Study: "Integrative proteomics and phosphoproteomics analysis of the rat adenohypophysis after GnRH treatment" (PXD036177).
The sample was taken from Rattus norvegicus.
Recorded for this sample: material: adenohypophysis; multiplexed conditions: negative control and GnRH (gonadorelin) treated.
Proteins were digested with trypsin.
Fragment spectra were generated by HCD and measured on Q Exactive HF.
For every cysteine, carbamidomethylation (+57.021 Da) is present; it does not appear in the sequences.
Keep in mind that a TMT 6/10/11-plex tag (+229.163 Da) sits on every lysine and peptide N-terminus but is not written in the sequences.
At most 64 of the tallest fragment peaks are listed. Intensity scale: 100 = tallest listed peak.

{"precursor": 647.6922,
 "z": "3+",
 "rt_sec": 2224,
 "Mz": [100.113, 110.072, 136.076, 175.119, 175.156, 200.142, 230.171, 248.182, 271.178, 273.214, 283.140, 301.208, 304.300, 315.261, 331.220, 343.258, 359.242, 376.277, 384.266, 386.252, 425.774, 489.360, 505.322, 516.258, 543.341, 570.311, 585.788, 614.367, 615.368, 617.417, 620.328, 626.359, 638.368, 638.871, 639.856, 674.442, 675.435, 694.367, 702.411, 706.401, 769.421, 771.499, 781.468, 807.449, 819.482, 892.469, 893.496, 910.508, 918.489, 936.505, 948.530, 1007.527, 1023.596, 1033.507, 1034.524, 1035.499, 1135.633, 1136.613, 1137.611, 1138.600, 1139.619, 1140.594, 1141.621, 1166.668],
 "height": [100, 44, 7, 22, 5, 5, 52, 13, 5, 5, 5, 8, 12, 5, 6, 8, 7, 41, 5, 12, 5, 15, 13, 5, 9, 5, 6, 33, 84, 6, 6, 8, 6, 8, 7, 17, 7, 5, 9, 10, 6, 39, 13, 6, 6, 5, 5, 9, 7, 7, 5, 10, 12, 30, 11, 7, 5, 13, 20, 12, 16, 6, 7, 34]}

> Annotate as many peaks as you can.
376.277,y1 +K
489.360,y2 +L
617.417,y3 +Q
674.442,y4 +G
771.499,y5 +P
386.252,y5++
1023.596,y7 +DH
620.328,y9++ +SE
702.411,b4
918.489,b6 +SE
1033.507,b7 +D
585.788,b8++ +H
283.140,internal PGQ
110.072,imm H
230.171,tag ion

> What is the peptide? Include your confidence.
MLLDSEDHPGQLK
Posterior probability: 99%
Probably co-isolated: TEAYLEAIR, charge 2, m/z 647.87; its peaks: y1 175.119, y3 359.242, b4 694.367, b5 807.449, b7 1007.527